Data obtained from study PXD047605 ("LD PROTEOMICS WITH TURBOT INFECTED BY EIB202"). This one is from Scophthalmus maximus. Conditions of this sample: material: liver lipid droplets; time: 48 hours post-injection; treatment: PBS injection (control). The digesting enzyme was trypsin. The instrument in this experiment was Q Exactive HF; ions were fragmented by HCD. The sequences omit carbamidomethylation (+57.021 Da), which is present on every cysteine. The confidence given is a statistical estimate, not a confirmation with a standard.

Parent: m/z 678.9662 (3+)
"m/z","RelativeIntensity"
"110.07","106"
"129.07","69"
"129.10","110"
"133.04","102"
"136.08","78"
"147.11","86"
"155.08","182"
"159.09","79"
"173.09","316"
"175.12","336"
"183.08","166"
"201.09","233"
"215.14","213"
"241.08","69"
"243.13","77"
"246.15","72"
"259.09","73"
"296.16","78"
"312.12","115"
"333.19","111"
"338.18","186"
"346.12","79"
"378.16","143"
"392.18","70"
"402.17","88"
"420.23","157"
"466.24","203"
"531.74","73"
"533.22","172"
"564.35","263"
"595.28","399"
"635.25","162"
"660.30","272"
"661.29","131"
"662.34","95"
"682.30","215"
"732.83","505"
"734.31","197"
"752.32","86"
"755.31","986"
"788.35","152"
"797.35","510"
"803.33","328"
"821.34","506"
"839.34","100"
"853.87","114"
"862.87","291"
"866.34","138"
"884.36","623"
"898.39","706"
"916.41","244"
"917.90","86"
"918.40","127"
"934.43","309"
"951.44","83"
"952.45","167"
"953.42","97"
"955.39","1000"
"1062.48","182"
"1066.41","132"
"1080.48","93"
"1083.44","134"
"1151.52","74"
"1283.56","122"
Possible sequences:
* EAEEGHVSLQAECEQYR (confident)
Chemical formula: C83H127N25O33S; Monoisotopic mass: 2033.8749 Da; Explained intensity: 60%; Backbone bonds with an ion: 12 of 16; Measured neutral mass: 2033.877 Da; Residues the ladder does not order: E3-V7
Ions assigned: 110.07 is imm. H; 133.04 is imm. C(cam); 136.08 is imm. Y; 173.09 is a2; 175.12 is y1; 183.08 is b2-H2O; 201.09 is b2; 241.08 is internal-EE-H2O; 259.09 is internal-EE; 312.12 is b3-H2O; 338.18 is y2; 378.16 is y5(2+); 466.24 is y3; 531.74 is b10-H2O(2+); 533.22 is y8-H2O(2+); 595.28 is y4; 635.25 is b6-H2O; 734.31 is b7-H2O; 752.32 is b7; 755.31 is y5; 821.34 is b8-H2O; 839.34 is b8; 866.34 is y6-H2O; 884.36 is y6; 917.90 is y15(2+); 918.40 is y15(2+) 13C; 934.43 is b9-H2O; 952.45 is b9; 953.42 is y16(2+); 955.39 is y7; 1062.48 is b10-H2O; 1066.41 is y8-NH3; 1080.48 is b10; 1083.44 is y8; 1151.52 is b11; 1283.56 is y10